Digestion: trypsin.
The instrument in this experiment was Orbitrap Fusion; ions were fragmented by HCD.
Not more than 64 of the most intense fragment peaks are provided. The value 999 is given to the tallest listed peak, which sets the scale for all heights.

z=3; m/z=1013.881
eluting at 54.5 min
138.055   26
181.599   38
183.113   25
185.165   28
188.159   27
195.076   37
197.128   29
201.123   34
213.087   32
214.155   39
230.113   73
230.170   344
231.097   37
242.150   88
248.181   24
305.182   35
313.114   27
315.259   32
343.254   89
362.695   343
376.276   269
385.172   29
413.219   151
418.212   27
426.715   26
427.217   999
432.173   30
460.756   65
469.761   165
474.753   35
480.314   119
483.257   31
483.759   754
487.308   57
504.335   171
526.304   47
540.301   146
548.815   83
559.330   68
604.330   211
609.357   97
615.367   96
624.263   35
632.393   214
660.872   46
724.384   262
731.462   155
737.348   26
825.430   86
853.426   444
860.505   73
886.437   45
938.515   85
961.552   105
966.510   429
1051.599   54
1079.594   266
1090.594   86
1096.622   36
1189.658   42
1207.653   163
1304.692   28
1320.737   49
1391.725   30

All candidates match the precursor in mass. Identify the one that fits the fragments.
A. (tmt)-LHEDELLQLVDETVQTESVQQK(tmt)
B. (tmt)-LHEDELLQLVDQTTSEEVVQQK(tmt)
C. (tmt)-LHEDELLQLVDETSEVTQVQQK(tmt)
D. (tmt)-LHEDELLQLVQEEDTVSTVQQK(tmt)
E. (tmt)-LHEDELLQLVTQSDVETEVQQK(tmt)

Answer: E

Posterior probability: 0.99
Interpreted peaks:
- 183.11: internal VT-H2O
- 201.12: internal VT
- 213.09: internal ET-H2O
- 214.16: internal LQ-CO
- 230.11: internal TQ
- 230.17: tag ion
- 231.10: internal ET
- 242.15: internal LQ
- 305.18: b3^2
- 315.26: a1
- 343.25: b1
- 362.70: b4^2
- 376.28: y1
- 418.21: b5-H2O^2
- 427.22: b5^2
- 432.17: internal TQSD
- 474.75: b6-H2O^2
- 480.31: b2
- 483.76: b6^2
- 487.31: y2-NH3
- 504.34: y2
- 540.30: b7^2
- 604.33: b8^2
- 609.36: b3
- 615.37: y3-NH3
- 632.39: y3
- 660.87: b9^2
- 724.38: b4
- 731.46: y4
- 825.43: a5
- 853.43: b5
- 860.51: y5
- 938.52: a6
- 961.55: y6
- 966.51: b6
- 1051.60: a7
- 1079.59: b7
- 1090.59: y7
- 1189.66: y8
- 1207.65: b8
- 1304.69: y9
- 1320.74: b9
- 1391.73: y10